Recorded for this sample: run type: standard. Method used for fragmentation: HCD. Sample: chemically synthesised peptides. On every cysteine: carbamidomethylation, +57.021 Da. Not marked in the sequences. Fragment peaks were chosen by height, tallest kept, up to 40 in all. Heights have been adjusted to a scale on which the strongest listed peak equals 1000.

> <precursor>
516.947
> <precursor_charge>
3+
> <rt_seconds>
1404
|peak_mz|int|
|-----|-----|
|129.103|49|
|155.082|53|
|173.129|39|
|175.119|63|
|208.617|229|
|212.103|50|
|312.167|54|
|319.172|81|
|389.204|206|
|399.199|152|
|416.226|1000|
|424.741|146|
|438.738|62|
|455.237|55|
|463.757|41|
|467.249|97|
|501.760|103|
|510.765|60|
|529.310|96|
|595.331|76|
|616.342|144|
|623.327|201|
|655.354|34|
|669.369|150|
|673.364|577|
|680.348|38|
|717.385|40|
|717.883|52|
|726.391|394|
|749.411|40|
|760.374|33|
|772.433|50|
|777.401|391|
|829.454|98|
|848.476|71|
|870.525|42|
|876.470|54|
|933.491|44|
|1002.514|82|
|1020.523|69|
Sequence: PNSRPAPGVGSLPGSR [confident, 99%]
Elemental formula: C65H109N23O21
Calculated monoisotopic mass: 1547.8168 Da
Stretches of unproven order: S3-R4, P5-A6, G14-S15
Peak annotations:
- y1, 175.119
- y3, 319.172
- y4, 416.226
- y4 2+, 208.617
- y5, 529.310
- y6, 616.342
- y7, 673.364
- y8, 772.433
- y9, 829.454
- y10 2+, 463.757
- y14 2+, 669.369
- y15 2+, 726.391
- b2, 212.103
- b4, 455.237
- b6, 623.327
- b6 2+, 312.167
- b8, 777.401
- b8 2+, 389.204
- b9, 876.470
- b9 2+, 438.738
- b10, 933.491
- b10 2+, 467.249
- b11, 1020.523
- b11 2+, 510.765
- y4-NH3, 399.199
- y7-H2O, 655.354
- y15-H2O 2+, 717.385
- y15-NH3 2+, 717.883
- b8-NH3, 760.374
- b11-H2O, 1002.514
- b11-H2O 2+, 501.760
- a6, 595.331
- a8, 749.411
- a9, 848.476
- internal-PG, 155.082